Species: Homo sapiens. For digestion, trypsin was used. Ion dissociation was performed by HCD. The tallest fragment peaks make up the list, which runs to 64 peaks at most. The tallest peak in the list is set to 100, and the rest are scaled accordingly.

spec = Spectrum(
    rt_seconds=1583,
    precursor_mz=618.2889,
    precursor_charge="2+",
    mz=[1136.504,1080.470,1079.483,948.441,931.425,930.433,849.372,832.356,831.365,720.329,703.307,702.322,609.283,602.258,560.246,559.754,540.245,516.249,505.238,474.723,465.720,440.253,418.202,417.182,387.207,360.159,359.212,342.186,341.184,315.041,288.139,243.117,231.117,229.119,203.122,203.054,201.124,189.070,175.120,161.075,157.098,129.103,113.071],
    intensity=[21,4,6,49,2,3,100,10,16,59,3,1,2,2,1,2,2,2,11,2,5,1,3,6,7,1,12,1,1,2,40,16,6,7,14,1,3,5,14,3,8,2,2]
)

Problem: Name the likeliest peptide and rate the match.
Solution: {"VGMVETNSQDR": "99%"}

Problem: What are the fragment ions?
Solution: {"a2+": 129.103, "b2+": 157.098, "GM-CO internal": 161.075, "y1+": 175.120, "GM internal": 189.070, "VE-CO internal": 201.124, "MV-CO internal": 203.122, "VE internal": 229.119, "MV internal": 231.117, "b3+": 288.139, "a4+": 359.212, "MVE internal": 360.159, "b4+": 387.207, "GMVE internal": 417.182, "y3+": 418.202, "y8-H2O++": 465.720, "y8++": 474.723, "y4+": 505.238, "b5+": 516.249, "y9++": 540.245, "y10-H2O++": 559.754, "y10-NH3++": 560.246, "y5-NH3+": 602.258, "precursor-H2O++": 609.283, "y6-H2O+": 702.322, "y6-NH3+": 703.307, "y6+": 720.329, "y7-H2O+": 831.365, "y7+": 849.372, "y8-H2O+": 930.433, "y8+": 948.441, "y9+": 1079.483, "y10+": 1136.504}